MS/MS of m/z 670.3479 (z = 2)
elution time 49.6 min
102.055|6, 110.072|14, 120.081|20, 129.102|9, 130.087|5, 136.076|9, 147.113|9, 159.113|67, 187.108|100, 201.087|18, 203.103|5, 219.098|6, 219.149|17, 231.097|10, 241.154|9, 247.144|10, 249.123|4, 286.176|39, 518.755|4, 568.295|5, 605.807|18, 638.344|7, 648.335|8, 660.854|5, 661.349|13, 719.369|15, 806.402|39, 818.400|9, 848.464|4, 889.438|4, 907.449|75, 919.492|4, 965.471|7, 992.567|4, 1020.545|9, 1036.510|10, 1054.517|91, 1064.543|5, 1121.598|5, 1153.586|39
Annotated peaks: 219.098 y2 | 648.335 y6 | 719.369 y7 | 806.402 y8 | 907.449 y9 | 1054.517 y10 | 1153.586 y11 | 187.108 b2 | 286.176 b3 | 848.464 b8 | 919.492 b9 | 1020.545 b10 | 1121.598 b11 | 201.087 y2-H2O | 889.438 y9-H2O | 1036.510 y10-H2O | 518.755 y10-H2O++ | 568.295 y11-H2O++ | 159.113 a2 | 203.103 internal TT | 219.149 internal VF-CO | 231.097 internal TE | 247.144 internal VF | 249.123 internal FT | 102.055 Imm-E | 120.081 Imm-F
Sequences that fit:
  SVVFTSARATTEA, 99%
Mods: none
Chemical formula: C57H94N16O21
Precursor mass error: +2.5 ppm
Bonds covered: 10 of 12
Source protein: Carbonic anhydrase 14 (Ca14, Q9WVT6)
Position in protein: 325-337
Measured neutral mass: 1338.681 Da

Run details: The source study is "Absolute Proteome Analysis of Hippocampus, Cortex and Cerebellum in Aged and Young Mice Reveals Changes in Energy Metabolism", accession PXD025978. The specimen is from Mus musculus. The sample was digested using trypsin. Fragmentation was carried out by HCD, with Q Exactive HF as the instrument.